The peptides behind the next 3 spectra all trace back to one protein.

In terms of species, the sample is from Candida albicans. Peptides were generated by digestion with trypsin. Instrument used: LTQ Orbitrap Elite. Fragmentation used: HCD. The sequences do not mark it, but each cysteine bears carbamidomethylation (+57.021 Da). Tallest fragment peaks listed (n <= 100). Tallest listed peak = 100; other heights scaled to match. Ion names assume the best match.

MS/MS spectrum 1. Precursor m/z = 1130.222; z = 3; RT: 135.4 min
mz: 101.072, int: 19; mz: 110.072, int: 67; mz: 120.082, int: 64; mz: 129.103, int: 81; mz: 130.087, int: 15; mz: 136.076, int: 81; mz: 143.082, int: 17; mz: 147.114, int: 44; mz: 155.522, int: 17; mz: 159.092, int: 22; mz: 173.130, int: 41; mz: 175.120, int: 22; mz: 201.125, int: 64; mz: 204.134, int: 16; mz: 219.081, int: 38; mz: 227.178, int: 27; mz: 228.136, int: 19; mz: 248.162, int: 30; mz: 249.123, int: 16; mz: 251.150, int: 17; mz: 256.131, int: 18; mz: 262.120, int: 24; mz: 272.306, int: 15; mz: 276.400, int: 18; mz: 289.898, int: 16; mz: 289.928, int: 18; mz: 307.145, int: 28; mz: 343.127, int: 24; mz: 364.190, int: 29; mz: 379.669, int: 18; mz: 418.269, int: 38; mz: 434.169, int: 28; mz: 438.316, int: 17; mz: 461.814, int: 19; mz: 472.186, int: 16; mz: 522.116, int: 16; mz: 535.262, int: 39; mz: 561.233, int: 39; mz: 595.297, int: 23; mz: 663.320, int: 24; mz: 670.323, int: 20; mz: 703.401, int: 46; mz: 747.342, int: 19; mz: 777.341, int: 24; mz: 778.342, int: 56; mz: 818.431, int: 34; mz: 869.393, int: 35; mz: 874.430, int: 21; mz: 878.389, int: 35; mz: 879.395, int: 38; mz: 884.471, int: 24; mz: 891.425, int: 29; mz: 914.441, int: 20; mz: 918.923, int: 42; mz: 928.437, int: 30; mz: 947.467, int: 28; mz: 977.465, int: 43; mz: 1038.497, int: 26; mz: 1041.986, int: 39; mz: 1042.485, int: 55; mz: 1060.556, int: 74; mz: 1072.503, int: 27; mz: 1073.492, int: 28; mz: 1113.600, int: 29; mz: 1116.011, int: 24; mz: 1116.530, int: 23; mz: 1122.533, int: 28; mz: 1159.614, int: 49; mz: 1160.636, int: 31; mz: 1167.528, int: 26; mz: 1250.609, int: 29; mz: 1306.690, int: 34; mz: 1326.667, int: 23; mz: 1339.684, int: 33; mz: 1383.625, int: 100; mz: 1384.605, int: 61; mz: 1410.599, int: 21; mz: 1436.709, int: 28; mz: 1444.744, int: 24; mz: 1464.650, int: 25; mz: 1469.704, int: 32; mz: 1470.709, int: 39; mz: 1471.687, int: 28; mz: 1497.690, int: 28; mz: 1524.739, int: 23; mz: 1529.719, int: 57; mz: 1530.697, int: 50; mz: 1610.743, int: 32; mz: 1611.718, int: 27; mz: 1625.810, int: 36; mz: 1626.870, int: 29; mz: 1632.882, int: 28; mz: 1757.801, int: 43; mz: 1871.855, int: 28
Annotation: y1 +K = 147.114, y2 +T = 248.162, y4 +GL = 418.269, y7 +GEV = 703.401, y8 +D = 818.431, y9 +E = 947.467, y10 +I = 1060.556, y11 +V = 1159.614, y12 +F = 1306.690, b2 +TV = 201.125, b3 +Y = 364.190, b9 = 1072.503, b14^2+ = 777.341, b16^2+ +TT = 878.389, b18^2+ +VV = 977.465, b19^2+ +E = 1041.986, y1-H2O = 129.103, y1-NH3 = 130.087, b16-H2O^2+ = 869.393, b17-H2O^2+ = 918.923, a2 = 173.130, Imm-H = 110.072, Imm-F = 120.082, Imm-Y = 136.076, b19^2+ 13C = 1042.485
Interpretation: TVYVEHDIDGTHADTTVVEFVIEDGEVGLTK 0.99

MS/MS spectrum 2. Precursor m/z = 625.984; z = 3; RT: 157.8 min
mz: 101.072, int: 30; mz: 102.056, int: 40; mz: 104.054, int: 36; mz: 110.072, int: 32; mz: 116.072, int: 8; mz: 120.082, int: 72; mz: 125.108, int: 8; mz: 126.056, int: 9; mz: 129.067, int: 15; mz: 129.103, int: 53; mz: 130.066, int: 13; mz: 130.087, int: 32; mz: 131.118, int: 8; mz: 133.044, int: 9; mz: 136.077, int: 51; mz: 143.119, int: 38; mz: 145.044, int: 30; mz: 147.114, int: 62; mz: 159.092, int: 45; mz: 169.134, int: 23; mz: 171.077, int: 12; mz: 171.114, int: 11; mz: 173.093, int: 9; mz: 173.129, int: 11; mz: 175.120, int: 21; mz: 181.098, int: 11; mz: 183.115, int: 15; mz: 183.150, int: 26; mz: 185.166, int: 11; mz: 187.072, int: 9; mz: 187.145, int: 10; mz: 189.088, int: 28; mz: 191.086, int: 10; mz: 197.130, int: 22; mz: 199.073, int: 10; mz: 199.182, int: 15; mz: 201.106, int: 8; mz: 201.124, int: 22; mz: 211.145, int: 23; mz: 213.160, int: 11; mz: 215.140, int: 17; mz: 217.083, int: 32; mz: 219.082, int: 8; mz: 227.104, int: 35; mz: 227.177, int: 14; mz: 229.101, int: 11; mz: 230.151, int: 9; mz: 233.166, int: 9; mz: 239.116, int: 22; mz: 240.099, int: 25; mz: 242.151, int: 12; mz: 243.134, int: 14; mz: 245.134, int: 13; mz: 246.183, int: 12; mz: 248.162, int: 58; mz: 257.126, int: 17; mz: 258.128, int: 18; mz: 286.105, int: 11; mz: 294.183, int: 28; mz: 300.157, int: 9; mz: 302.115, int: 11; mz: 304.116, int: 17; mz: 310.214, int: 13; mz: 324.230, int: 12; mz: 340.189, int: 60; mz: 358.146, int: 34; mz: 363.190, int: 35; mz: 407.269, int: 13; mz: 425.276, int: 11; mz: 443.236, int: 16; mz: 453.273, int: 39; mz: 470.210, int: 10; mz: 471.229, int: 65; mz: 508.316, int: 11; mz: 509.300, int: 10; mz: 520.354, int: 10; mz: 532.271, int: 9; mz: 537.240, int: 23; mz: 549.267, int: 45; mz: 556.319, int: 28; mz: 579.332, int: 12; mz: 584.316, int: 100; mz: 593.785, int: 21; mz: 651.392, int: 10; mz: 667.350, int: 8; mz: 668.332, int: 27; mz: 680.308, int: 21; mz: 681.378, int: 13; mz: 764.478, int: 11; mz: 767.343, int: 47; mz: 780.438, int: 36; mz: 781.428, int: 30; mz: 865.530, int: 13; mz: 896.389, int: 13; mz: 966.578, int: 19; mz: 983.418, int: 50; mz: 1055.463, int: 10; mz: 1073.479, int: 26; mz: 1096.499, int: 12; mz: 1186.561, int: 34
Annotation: y1 +K = 147.114, y2 +T = 248.162, y3 +D = 363.190, y4 +W = 549.267, y5 +M = 680.308, y6 +S = 767.343, y7 +E = 896.389, y8 +S = 983.418, y9 +L = 1096.499, b2 +MP = 229.101, b3 +E = 358.146, b4 +L = 471.229, b5 +I = 584.316, b7 +PV = 780.438, y1-H2O = 129.103, y1-NH3 = 130.087, y2-H2O = 230.151, y2-NH3^2+ = 116.072, y3-H2O^2+ = 173.093, a2 = 201.106, a4 = 443.236, a5 = 556.319, int. SES-H2O = 286.105, int. SES = 304.116, int. IPV = 310.214, int. LIP = 324.230, int. PEL = 340.189, int. PELI = 453.273, Imm-E = 102.056, Imm-M = 104.054, Imm-W = 159.092
Interpretation: MPELIPVLSESMWDTK 0.99

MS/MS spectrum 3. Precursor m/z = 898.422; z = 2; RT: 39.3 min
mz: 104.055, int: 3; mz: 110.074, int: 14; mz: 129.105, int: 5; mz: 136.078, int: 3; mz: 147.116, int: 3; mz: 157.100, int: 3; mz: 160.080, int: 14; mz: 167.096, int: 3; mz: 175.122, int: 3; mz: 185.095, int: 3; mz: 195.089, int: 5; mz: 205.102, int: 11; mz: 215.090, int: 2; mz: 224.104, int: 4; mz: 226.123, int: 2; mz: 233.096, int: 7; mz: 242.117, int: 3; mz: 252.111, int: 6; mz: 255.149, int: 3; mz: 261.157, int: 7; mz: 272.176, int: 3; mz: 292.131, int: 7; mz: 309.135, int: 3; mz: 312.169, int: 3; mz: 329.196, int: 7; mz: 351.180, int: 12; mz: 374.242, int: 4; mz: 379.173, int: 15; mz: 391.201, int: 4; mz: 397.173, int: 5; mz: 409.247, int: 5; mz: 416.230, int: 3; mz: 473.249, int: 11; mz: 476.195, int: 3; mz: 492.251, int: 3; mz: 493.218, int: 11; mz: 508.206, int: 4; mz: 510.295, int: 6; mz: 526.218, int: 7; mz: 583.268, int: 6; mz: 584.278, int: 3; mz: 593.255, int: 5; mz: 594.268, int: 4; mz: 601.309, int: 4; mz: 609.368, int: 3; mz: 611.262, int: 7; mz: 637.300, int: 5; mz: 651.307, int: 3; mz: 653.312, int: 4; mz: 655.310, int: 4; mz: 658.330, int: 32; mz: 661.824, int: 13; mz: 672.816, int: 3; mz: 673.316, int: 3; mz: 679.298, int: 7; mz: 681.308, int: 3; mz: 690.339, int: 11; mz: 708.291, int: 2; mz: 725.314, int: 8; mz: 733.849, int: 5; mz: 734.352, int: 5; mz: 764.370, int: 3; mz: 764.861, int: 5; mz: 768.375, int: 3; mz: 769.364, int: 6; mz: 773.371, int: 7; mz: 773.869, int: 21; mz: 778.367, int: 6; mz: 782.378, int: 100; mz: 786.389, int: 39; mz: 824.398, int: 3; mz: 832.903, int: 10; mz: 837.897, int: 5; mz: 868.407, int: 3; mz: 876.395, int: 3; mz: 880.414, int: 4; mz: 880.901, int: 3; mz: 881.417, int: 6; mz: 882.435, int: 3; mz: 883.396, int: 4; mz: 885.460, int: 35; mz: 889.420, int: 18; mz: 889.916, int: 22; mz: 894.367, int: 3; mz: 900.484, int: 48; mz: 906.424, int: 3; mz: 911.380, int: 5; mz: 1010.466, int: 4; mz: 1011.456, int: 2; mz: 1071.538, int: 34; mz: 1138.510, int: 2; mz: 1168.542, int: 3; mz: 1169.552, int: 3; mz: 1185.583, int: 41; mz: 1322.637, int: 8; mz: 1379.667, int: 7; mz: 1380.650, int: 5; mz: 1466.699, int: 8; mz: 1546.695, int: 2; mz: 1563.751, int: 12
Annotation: y1 +R = 175.122, y2 +P = 272.176, y3 +G = 329.196, y4 +S = 416.230, y5 +G = 473.249, y6 +Q = 601.309, y7 +G = 658.330, y8 +Q = 786.389, y9 +V = 885.460, y10 +W = 1071.538, y11 +N = 1185.583, y12 +H = 1322.637, y12^2+ = 661.824, y13 +G = 1379.667, y13^2+ = 690.339, y14 +S = 1466.699, y14^2+ = 733.849, y15 +P = 1563.751, y15^2+ = 782.378, y16^2+ +T = 832.903, b2 +MT = 233.096, b6 = 611.262, b7 +N = 725.314, b8 +W = 911.380, b9 +V = 1010.466, b10 +Q = 1138.510, y2-NH3 = 255.149, y3-NH3 = 312.169, y6-NH3 = 584.278, y8-H2O = 768.375, y8-NH3 = 769.364, y12-NH3^2+ = 653.312, y15-H2O^2+ = 773.371, y15-NH3^2+ = 773.869, y16-NH3^2+ = 824.398, b2-H2O = 215.090, b6-H2O = 593.255, b8-NH3 = 894.367, a2 = 205.102, a6 = 583.268, a8 = 883.396, prec-H2O^2+ = 889.420, prec-NH3^2+ = 889.916, int. GH = 195.089, int. PSG-H2O = 224.104, int. PSG = 242.117, int. HN = 252.111, int. GHN = 309.135, int. PSGH = 379.173, int. PSGHN = 493.218, int. PSGHNW = 679.298, Imm-M = 104.055, Imm-H = 110.074, y14^2+ 13C = 734.352
Interpretation: MTPSGHNWVQGQGSGPR 0.99

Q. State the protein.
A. Elongation factor 3 (CEF3, P25997).

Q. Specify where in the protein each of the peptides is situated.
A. MPELIPVLSESMWDTK (171-186), TVYVEHDIDGTHADTTVVEFVIEDGEVGLTK (495-525), MTPSGHNWVQGQGSGPR (976-992).

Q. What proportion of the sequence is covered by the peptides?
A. Out of 1050 residues, 64; that is 6%.